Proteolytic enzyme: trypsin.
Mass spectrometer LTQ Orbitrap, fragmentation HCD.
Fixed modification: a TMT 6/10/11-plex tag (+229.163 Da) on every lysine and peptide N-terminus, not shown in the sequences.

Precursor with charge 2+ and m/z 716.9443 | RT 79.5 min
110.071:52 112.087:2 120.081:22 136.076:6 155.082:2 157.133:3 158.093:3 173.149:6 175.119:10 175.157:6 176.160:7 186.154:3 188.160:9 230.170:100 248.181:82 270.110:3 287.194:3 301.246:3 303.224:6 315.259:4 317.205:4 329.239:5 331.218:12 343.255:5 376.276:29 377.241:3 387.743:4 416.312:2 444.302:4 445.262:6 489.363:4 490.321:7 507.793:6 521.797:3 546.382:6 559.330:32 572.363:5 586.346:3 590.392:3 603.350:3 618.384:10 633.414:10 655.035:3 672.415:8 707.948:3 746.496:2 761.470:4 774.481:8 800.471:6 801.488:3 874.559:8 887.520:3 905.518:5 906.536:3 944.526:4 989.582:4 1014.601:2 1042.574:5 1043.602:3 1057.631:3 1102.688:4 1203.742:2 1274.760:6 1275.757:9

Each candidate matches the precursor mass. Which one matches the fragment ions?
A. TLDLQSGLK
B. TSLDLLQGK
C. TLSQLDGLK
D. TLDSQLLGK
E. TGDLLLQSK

Select A (TLDLQSGLK).

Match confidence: very strong, 99%
Identified fragments: intact tag = 230.170, a1 = 303.224, b1 = 331.218, y1 = 376.276, a2 = 416.312, b2 = 444.302, y2 = 489.363, y3 = 546.382, b3 = 559.330, y4 = 633.414, b4 = 672.415, y5 = 761.470, b5 = 800.471, y6 = 874.559, b7 = 944.526, y7 = 989.582